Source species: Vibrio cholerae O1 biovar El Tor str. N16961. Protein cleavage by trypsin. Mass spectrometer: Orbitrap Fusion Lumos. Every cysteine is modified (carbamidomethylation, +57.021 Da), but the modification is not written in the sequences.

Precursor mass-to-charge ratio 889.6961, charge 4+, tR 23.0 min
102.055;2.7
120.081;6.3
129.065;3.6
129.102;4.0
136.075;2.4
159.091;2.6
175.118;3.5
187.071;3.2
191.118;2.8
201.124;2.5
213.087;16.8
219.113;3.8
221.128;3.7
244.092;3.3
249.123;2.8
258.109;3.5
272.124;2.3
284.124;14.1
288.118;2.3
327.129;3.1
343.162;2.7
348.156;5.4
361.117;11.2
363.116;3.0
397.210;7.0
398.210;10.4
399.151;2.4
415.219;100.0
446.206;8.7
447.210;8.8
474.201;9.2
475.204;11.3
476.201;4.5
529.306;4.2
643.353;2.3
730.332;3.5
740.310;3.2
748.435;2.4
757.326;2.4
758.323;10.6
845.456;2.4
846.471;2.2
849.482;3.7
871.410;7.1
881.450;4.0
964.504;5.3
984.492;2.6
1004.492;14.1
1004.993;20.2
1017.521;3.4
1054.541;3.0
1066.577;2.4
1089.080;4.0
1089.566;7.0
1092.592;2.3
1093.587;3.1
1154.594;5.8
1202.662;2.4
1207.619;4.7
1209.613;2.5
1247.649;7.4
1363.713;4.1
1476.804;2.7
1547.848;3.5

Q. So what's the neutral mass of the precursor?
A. Taking the proton mass 1.00728 off the m/z and then multiplying by 4 gives 3554.755 Da.

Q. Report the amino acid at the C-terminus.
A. R (arginine).

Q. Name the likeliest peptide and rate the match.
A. {"AGETFVNETIWMGDKDTIALGVDKDTYVTLPR": "99%"}

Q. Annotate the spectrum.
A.
| m/z | ion |
|---|---|
| 102.055 | Imm-E |
| 120.081 | Imm-F |
| 129.065 | b2 |
| 136.075 | Imm-Y |
| 159.091 | Imm-W |
| 175.118 | y1 |
| 258.109 | b3 |
| 748.435 | y6 |
| 849.482 | y7 |
| 964.504 | y8 |
| 984.492 | y26^3 |
| 1017.521 | y27^3 |
| 1089.080 | y20^2 |
| 1092.592 | y9 |
| 1093.587 | y9 13C |
| 1154.594 | y21^2 |
| 1207.619 | y10 |
| 1247.649 | y22^2 |
| 1363.713 | y12 |
| 1476.804 | y13 |
| 1547.848 | y14 |

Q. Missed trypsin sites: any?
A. The number of missed sites is 2: after K15 and K24.

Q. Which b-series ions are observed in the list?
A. b2 and b3.

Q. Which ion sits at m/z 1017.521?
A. Identity of m/z 1017.521: y27^3 - the last 27 residues (VNETIWMGDKDTIALGVDKDTYVTLPR), charge 3+.

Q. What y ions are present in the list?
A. y1, y6, y7, y8, y9, y10, y12, y13, y14, y20, y21, y22, y26 and y27.